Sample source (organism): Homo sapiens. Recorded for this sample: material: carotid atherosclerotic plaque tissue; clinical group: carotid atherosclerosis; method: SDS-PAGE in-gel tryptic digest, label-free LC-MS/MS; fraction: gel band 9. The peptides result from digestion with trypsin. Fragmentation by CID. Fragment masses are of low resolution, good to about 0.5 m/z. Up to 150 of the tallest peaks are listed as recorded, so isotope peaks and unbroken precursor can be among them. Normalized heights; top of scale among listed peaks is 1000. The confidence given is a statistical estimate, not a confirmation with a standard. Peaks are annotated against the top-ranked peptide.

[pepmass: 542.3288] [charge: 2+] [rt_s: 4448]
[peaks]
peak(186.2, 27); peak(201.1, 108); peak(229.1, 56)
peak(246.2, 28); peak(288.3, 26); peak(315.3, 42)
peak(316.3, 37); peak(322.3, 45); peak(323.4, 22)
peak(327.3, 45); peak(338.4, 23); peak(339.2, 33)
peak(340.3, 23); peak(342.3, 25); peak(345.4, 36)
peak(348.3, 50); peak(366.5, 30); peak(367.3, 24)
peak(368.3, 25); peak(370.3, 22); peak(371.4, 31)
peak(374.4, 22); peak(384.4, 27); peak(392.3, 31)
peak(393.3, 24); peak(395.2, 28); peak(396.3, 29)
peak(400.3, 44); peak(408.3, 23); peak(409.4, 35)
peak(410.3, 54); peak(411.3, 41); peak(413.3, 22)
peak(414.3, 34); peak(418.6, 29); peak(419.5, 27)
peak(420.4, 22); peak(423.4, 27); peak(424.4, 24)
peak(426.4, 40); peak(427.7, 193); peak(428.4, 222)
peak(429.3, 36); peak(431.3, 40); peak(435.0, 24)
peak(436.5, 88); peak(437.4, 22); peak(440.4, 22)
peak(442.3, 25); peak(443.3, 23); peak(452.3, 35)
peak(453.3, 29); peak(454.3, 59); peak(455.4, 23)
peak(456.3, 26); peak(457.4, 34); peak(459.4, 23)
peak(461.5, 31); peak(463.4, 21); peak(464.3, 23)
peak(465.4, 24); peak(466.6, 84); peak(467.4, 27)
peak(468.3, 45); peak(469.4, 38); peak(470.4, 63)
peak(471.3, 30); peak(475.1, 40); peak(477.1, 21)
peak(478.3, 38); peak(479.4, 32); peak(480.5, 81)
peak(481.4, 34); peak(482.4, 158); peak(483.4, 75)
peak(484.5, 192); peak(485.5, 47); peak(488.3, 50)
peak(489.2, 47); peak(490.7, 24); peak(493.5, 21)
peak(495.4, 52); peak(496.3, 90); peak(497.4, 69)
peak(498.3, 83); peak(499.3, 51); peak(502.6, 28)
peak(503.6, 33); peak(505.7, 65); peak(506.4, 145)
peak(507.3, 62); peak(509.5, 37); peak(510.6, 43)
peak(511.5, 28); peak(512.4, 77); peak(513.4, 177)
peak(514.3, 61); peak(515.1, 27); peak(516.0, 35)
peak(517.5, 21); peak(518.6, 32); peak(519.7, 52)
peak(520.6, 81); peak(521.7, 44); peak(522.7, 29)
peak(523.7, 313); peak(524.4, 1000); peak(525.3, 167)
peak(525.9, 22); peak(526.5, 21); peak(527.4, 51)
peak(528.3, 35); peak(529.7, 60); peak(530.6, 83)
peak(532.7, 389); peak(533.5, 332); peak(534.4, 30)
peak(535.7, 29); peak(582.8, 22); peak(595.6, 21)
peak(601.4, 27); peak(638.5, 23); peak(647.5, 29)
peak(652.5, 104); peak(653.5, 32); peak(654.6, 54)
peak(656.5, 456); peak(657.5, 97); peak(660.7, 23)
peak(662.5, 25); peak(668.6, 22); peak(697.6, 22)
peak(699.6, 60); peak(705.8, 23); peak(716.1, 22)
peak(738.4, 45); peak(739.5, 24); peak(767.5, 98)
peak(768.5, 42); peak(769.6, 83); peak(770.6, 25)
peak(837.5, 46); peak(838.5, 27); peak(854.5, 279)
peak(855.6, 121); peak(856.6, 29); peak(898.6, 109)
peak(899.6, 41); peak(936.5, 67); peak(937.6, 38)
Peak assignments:
186.2 b2
288.3 y2
315.3 b3
400.3 a4
410.3 b4-H2O
428.4 b4
656.5 y6
657.5 y6 iso1
769.6 y7
770.6 y7 iso1
898.6 y8
899.6 y8 iso1
Suggested sequence: GKEIPLASLR
P(correct): 95%
Elemental formula: C48H86N14O14 | Backbone bonds with an ion: 4 of 9 | From protein: Collagen alpha-1(VIII) chain (COL8A1, P27658) | Residues whose order the peaks leave open: G1-K2, P5-S8, L9-R10